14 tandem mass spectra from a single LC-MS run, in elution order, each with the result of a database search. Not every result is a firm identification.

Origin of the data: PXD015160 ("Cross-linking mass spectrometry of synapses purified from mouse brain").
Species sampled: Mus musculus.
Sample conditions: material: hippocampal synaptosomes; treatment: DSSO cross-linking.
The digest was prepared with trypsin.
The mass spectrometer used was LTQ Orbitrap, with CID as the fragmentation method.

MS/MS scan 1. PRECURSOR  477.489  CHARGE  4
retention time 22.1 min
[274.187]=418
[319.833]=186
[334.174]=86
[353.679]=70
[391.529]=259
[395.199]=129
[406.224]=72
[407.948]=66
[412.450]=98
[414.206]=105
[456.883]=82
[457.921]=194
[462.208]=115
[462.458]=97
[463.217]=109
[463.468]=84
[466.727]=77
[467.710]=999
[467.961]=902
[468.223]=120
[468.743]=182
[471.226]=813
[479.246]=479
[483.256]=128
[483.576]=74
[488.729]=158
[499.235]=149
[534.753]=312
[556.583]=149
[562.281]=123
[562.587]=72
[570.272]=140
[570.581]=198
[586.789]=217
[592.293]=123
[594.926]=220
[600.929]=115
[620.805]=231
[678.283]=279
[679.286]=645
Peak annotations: none made
Peptide matches: no reliable match

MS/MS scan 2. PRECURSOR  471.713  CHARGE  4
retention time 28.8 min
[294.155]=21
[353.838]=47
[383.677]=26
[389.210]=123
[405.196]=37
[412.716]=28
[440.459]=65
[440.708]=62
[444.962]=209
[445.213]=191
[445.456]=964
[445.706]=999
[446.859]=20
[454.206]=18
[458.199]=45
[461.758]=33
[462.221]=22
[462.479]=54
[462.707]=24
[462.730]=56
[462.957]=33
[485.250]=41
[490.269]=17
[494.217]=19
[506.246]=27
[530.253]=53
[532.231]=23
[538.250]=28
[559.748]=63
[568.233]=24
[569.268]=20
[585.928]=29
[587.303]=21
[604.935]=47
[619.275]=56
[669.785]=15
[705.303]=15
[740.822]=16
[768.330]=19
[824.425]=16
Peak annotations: none made
Peptide matches: no reliable match

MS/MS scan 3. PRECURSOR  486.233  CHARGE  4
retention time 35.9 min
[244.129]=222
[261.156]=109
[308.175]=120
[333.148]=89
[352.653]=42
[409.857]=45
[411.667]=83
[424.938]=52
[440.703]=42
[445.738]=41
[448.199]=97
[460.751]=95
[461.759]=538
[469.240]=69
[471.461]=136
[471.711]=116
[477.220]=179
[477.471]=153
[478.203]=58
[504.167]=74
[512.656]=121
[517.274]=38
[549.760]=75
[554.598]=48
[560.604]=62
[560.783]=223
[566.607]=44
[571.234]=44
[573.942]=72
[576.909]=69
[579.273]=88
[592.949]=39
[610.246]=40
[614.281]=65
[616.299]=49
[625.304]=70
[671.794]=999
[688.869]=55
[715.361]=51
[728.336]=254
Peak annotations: {"y2 +NK": 261.156, "y4^2+ +PE": 244.129, "y6 +DL": 715.361, "b9^2+": 549.760, "b10^2+ +E": 614.281, "b10^3+": 409.857, "b11^2+ +D": 671.794, "b11^3+": 448.199, "b12^2+ +L": 728.336, "y4-H2O": 469.240}
Peptide matches: {"KEPKPEP(ox)M(ox)EEDLPENK": 0.10, "KEP(ox)KPEPM(ox)EEDLPENK": 0.10, "KEPKP(ox)EPM(ox)EEDLPENK": 0.10, "other": 0.70}

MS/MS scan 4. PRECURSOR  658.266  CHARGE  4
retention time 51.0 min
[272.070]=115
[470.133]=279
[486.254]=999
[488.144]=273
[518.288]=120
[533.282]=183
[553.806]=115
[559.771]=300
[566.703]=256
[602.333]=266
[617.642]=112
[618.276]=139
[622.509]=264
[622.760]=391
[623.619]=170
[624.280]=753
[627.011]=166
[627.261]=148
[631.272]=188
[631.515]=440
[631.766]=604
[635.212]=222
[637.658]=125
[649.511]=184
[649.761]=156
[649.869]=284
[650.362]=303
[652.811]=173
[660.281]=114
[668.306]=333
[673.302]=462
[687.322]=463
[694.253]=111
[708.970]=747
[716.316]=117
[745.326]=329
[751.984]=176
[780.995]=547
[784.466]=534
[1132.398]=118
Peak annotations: {"y5": 602.333, "y9^2+": 486.254, "y10^2+ +M(ox)": 559.771, "y11^2+ +W": 652.811, "y18^3+": 708.970, "y19^3+ +E": 751.984, "y20^3+ +S": 780.995, "b2-H2O": 272.070, "b4-H2O": 488.144, "b5-H2O": 635.212}
Peptide matches: {"EC(cam)SEFGH(ox)SDTC(cam)WM(ox)PGQSSPSRR": 0.20, "EC(cam)SEFGHSDTC(cam)W(ox)M(ox)PGQSSPSRR": 0.10, "other": 0.70}

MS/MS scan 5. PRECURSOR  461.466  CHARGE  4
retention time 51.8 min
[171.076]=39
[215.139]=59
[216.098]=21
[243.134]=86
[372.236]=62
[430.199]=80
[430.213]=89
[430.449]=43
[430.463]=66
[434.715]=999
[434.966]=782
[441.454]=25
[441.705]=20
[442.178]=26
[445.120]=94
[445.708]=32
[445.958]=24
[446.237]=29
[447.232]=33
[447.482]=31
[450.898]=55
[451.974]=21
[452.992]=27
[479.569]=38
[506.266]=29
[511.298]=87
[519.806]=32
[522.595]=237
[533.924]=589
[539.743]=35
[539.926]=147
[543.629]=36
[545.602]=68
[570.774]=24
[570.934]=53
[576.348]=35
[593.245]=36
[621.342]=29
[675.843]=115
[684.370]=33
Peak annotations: none made
Peptide matches: no reliable match

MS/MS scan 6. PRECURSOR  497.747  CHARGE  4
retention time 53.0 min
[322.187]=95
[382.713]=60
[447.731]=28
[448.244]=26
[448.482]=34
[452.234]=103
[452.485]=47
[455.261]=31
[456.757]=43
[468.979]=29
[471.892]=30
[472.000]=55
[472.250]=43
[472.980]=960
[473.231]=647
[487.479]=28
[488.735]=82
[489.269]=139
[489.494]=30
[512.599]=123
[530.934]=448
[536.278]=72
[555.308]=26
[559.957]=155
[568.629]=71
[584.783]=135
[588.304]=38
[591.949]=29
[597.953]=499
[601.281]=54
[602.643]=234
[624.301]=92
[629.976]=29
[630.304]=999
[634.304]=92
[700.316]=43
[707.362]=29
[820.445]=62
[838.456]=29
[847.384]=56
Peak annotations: none made
Peptide matches: no reliable match

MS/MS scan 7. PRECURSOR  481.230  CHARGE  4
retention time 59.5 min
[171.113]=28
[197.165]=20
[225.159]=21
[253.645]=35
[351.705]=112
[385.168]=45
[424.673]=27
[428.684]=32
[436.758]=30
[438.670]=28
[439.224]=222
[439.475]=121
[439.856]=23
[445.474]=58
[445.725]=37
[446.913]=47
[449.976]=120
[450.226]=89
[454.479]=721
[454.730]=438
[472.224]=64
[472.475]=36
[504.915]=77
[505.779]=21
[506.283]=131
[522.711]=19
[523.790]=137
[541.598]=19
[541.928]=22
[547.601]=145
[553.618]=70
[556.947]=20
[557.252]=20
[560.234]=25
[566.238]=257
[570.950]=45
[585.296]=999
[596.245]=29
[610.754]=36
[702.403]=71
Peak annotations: {"y4": 506.283, "y4^2+": 253.645, "y6 +PV": 702.403, "y6^2+": 351.705, "y8^2+ +GI": 436.758, "y10^2+ +SS": 523.790, "b7^2+": 438.670, "b11^2+": 610.754}
Peptide matches: {"SC(cam)SM(diox)HQLSSGIPVPHPR": 0.35, "other": 0.65}

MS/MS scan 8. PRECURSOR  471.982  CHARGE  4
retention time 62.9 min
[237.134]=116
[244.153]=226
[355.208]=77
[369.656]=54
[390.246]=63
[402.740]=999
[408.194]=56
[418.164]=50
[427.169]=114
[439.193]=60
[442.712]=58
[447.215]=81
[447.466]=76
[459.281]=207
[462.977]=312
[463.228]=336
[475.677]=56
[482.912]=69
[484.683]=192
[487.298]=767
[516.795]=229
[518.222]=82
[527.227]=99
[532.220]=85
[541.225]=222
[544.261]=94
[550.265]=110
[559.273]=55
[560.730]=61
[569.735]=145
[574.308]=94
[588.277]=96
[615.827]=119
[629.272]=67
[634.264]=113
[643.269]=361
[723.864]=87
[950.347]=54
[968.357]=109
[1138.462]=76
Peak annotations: {"y3 +SKR": 390.246, "y4 +P": 487.298, "y4^2+": 244.153, "y7^2+ +GFI": 402.740, "y8^2+ +I": 459.281, "y9^2+ +D": 516.795, "y10^2+ +D": 574.308, "y11^2+ +T(-h2o)": 615.827, "y13^2+ +SE": 723.864, "y13^3+": 482.912, "y15^3+ +SD": 550.265, "y16^4+ +H": 447.215, "b2 +VH": 237.134, "b4 +SD": 439.193, "b7^2+ +SET(-h2o)": 369.656, "b8^2+ +D": 427.169, "b9 +D": 968.357, "b9^2+": 484.683, "b10^2+ +I": 541.225, "b11 +G": 1138.462, "b11^2+": 569.735, "b12^2+ +F": 643.269, "b8-H2O^2+": 418.164, "b9-H2O": 950.347, "b9-H2O^2+": 475.677, "b10-H2O^2+": 532.220, "b11-H2O^2+": 560.730, "b12-H2O^2+": 634.264, "y16^4+ M+1": 447.466}
Peptide matches: {"VHSDSET(-h2o)DDIGFIPSKR": 0.85, "other": 0.15}
Bond coverage: 12 of 16
Taxon: Mus musculus

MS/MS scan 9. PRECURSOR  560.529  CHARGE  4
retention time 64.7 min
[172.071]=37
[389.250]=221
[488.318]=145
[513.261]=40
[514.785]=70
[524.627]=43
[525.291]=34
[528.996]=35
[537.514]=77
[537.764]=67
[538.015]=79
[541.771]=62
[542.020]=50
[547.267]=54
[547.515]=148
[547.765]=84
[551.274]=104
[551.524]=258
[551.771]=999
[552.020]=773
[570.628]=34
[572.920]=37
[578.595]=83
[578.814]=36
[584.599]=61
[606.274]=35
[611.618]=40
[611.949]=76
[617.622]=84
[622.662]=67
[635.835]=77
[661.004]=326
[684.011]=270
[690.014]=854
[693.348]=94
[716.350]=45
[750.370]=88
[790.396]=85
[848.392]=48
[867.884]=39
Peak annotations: {"y3 +ITR": 389.250, "y4 +V": 488.318, "y8^2+": 514.785, "y9^2+ +Q": 578.814, "y10^2+ +N": 635.835, "y11^2+ +D": 693.348, "y12^2+ +N": 750.370, "y14^3+ +PL": 570.628, "y15^3+ +R": 622.662, "y16^3+ +D": 661.004, "y17^3+ +S": 690.014, "b2 +GN": 172.071, "b11^2+": 606.274, "b15^3+": 584.599, "b16^3+ +V": 617.622, "b15-NH3^2+": 867.884}
Peptide matches: {"GNSDRPLNDNQW(kyn)HNVVITR": 0.85, "other": 0.15}
Bond coverage: 11 of 18
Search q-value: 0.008

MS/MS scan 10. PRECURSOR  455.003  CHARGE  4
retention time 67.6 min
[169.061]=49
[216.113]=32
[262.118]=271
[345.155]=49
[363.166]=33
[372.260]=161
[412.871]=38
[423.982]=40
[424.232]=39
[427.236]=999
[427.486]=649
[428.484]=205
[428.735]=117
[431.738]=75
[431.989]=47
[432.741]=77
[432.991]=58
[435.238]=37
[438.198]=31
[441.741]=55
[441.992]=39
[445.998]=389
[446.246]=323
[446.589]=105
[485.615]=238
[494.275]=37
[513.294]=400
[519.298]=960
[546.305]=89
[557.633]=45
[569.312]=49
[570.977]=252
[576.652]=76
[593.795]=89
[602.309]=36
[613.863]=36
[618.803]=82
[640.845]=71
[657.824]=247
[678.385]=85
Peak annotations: {"y3 +PKK": 372.260, "y10^2+": 613.863, "y11^2+ +E": 678.385, "y12^3+ +V": 485.615, "y13^3+ +T": 519.298, "b2 +AW(kyn)": 262.118, "b3 +T": 363.166, "b14^3+": 557.633, "b3-H2O": 345.155, "b10-H2O^2+": 593.795, "b11-H2O^2+": 657.824}
Peptide matches: {"AW(kyn)TVEQLRSEQLPKK": 0.40, "other": 0.60}

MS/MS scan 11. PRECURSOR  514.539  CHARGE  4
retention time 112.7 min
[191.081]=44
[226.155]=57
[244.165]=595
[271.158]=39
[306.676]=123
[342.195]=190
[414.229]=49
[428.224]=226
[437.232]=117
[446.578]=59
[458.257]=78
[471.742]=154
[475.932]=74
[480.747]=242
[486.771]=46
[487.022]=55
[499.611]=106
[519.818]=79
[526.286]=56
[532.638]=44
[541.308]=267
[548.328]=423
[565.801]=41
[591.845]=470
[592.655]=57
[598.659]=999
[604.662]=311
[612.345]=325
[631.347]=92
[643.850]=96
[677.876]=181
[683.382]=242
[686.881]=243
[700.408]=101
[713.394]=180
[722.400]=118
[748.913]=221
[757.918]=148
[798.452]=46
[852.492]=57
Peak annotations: {"y2 +PK": 244.165, "y9^2+": 519.818, "y10^2+ +G": 548.328, "y11^2+ +S": 591.845, "y12^2+ +W(kyn)": 686.881, "y12^3+": 458.257, "y13^2+ +A": 722.400, "y14^2+ +A": 757.918, "b4": 428.224, "b5 +L": 541.308, "b5^2+": 271.158, "b6 +A": 612.345, "b6^2+": 306.676, "b7 +A": 683.382, "b7^2+": 342.195, "b8^2+ +W(kyn)": 437.232, "b9^2+ +S": 480.747, "b11^2+ +GI": 565.801, "b12^2+ +R": 643.850, "b14^2+ +PL": 748.913, "b14^3+": 499.611, "b15^2+ +V": 798.452, "b15^3+": 532.638, "b17^3+ +TD": 604.662, "y2-H2O": 226.155, "y12-H2O^2+": 677.876, "y13-H2O^2+": 713.394, "b9-H2O^2+": 471.742, "internal PLVTD": 526.286}
Peptide matches: {"RGDVLAAW(kyn)SGIRPLVTDPK": 0.90}
Bond coverage: 12 of 18
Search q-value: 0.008
Taxon: Mus musculus

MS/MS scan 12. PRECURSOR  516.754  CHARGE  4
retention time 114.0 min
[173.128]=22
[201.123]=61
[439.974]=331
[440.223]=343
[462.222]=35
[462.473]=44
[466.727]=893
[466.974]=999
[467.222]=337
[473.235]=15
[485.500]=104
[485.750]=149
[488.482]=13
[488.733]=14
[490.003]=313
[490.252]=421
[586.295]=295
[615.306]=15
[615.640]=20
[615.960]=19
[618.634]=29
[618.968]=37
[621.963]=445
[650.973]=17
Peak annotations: none made
Peptide matches: not identified

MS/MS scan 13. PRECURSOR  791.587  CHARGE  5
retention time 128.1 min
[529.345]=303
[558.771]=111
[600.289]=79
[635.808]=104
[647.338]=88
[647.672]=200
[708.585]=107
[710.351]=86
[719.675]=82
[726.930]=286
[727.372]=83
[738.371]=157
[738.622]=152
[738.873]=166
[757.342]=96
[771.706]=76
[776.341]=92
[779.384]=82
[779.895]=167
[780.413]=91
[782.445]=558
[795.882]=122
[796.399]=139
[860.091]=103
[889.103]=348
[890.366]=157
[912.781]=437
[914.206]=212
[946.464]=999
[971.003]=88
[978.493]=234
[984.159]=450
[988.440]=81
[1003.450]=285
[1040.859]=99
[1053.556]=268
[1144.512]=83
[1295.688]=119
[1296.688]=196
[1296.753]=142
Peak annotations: {"y21^3+": 860.091, "y22^3+ +S": 889.103, "y23^3+ +A": 912.781, "y24^3+ +T": 946.464, "y25^3+ +I": 984.159, "y27^3+ +GL": 1040.859, "b9": 890.366, "b10 +L": 1003.450}
Peptide matches: {"NGESM(ox)LNAGLITASSLQEAEQLQREHEQFQHAIEK picked at isotope +1": 0.60, "other": 0.40}

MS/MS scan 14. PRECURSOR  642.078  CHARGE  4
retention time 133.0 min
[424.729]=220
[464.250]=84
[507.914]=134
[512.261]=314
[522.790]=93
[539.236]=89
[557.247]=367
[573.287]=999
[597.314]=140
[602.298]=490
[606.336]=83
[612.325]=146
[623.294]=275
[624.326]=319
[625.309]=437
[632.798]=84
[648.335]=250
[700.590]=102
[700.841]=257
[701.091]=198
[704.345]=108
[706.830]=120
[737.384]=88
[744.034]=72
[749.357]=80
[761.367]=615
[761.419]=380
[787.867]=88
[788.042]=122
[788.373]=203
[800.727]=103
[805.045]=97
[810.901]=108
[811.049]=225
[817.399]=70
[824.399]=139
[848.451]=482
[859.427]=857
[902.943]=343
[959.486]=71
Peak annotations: {"y9^2+": 624.326, "y10^2+ +C(cam)": 704.345, "y11^2+ +N": 761.367, "y11^3+": 507.914, "y12^2+ +V": 810.901, "y13^2+ +P": 859.427, "y13^3+": 573.287, "y14^2+ +S": 902.943, "y14^3+": 602.298, "y15^2+ +L": 959.486, "b5": 648.335, "b6 +L": 761.419, "b7 +S": 848.451, "b7^2+": 424.729, "b9^2+ +PV": 522.790, "b8-H2O^2+": 464.250}
Peptide matches: {"KDQYLLSPVNC(cam)W(diox)YLVLHQTR": 0.35, "other": 0.65}